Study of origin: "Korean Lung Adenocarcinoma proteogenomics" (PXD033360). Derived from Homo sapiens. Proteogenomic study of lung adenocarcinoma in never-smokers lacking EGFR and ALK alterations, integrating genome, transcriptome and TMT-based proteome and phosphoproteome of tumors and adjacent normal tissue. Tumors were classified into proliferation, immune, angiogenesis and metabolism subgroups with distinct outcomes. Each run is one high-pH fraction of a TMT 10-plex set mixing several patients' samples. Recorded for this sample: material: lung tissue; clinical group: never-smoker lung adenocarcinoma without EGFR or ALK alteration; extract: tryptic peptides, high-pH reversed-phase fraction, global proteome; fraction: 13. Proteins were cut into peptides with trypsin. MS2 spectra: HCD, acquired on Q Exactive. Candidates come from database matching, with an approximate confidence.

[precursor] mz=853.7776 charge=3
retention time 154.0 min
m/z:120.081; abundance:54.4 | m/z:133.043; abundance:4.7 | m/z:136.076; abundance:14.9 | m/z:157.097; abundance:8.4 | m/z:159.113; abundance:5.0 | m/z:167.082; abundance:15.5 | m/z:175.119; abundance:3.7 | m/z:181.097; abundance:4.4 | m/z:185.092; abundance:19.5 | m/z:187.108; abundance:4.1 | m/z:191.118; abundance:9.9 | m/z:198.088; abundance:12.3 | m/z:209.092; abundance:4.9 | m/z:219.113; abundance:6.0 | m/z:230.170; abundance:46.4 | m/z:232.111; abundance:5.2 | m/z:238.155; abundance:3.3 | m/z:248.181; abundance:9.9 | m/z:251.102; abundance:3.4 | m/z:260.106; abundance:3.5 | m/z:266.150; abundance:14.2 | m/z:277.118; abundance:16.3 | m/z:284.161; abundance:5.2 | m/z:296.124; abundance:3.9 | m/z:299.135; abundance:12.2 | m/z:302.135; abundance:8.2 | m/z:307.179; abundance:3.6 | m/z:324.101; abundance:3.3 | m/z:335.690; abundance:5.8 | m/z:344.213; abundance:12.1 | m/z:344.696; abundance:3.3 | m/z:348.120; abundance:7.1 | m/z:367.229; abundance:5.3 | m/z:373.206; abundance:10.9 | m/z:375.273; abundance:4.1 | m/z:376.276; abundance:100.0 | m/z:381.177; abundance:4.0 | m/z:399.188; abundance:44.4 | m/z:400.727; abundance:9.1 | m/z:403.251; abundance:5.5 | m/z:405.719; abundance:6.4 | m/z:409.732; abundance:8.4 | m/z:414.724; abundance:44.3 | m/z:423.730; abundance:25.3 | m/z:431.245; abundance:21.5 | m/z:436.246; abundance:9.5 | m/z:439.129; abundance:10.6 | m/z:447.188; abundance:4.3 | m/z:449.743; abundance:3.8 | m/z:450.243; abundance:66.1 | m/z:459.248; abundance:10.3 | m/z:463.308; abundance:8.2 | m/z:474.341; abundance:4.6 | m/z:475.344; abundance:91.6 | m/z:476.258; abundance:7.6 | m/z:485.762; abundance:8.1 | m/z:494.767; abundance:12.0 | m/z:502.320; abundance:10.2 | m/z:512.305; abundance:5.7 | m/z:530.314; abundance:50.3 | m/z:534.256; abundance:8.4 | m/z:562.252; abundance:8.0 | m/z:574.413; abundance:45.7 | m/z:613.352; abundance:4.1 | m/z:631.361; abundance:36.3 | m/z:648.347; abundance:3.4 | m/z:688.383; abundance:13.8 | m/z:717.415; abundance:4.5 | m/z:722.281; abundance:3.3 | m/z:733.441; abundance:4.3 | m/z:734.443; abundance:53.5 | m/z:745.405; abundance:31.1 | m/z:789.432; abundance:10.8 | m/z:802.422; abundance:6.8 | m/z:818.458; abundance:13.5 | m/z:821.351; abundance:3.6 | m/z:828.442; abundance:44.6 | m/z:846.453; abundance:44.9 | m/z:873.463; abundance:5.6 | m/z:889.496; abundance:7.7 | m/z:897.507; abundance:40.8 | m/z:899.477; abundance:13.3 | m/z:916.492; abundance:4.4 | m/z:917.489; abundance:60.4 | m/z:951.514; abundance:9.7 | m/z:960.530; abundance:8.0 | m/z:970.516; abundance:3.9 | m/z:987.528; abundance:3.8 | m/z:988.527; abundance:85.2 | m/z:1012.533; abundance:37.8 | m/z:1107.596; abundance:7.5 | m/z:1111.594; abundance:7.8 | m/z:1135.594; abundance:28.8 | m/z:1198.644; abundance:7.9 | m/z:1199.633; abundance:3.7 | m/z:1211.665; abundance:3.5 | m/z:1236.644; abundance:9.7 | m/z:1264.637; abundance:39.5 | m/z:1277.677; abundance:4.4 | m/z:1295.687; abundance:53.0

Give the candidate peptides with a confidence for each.
[+229.1629]-NSVTGGTAAFEPSVDYC[+57.0215]VVK[+229.1629], 99%

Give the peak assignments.
376.276: y1
475.344: y2
574.413: y3
734.443: y4
897.507: y5
1012.533: y6
1111.594: y7
1198.644: y8
1295.687: y9
648.347: y9^2+
344.213: b1
431.245: b2
530.314: b3
631.361: b4
688.383: b5
745.405: b6
846.453: b7
917.489: b8
988.527: b9
1135.594: b10
1264.637: b11
717.415: y4-NH3
1277.677: y9-H2O
512.305: b3-H2O
613.352: b4-H2O
828.442: b7-H2O
899.477: b8-H2O
970.516: b9-H2O
403.251: a2
502.320: a3
818.458: a7
889.496: a8
960.530: a9
1107.596: a10
1236.644: a11
157.097: internal PS-CO
159.113: internal SV-CO
167.082: internal PS-H2O
185.092: internal PS
187.108: internal SV
191.118: internal AF-CO
219.113: internal AF
232.111: internal C[+57.0215]V-CO
260.106: internal C[+57.0215]V
266.150: internal PSV-H2O
277.118: internal FE
284.161: internal PSV
302.135: internal SVD
324.101: internal YC[+57.0215]
399.188: internal PSVD
439.129: internal DYC[+57.0215]
562.252: internal PSVDY
722.281: internal PSVDYC[+57.0215]
120.081: imm(F)
133.043: imm(C(cam))
136.076: imm(Y)
230.170: cleaved tag

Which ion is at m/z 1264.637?
The peak at m/z 1264.637 is the ion b11, which here means the first 11 residues (NSVTGGTAAFE), charge 1+.